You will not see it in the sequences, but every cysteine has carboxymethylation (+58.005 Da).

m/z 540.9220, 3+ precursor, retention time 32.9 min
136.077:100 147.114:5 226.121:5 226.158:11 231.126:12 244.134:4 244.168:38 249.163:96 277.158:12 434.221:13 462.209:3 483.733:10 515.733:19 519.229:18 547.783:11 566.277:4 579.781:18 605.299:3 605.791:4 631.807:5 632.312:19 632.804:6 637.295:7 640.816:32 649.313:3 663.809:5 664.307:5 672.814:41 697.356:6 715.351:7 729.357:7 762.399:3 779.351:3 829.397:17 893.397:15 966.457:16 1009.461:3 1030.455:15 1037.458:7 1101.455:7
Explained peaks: 136.077 [Y immonium]; 147.114 [y1]; 226.158 [y2-H2O]; 244.134 [internal DK]; 244.168 [y2]; 249.163 [a2]; 277.158 [b2]; 462.209 [y4]; 483.733 [y9-CH4SO++]; 515.733 [y9++]; 519.229 [y5]; 547.783 [y10-CH4SO++]; 579.781 [y10++]; 605.299 [y11-CH4SO++]; 632.312 [y6]; 637.295 [y11++]; 640.816 [y12-CH4SO++]; 663.809 [y12-H2O++]; 664.307 [y12-NH3++]; 672.814 [y12++]; 697.356 [y13-CH4SO++]; 715.351 [y7-CH4SO]; 729.357 [y13++]; 779.351 [y7]; 829.397 [y8-CH4SO]; 893.397 [y8]; 966.457 [y9-CH4SO]; 1030.455 [y9]
Plausible peptides:
1. YIADKHNM(+15.99)LGGCPK	near certain
Modifications: oxidation on M8 | Mass error: +0.4 ppm | Bond coverage: 12 of 13 | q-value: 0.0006 | Source protein: Glutathione S-transferase class-mu 26 kDa isozyme (P08515) | Protein's organism: Schistosoma japonicum

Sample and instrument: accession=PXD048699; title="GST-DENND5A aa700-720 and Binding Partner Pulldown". Species of origin: Rattus norvegicus. E18 rat brain lysate (Triton X-100) incubated with GST-fusion protein on beads, eluted in Laemmli buffer, stacking-gel band, DTT/iodoacetic acid, trypsin; C18 nanoLC 2 h gradient, Orbitrap Fusion, HCD data-dependent top speed. The proteins had been digested by trypsin. Instrument: Orbitrap Fusion.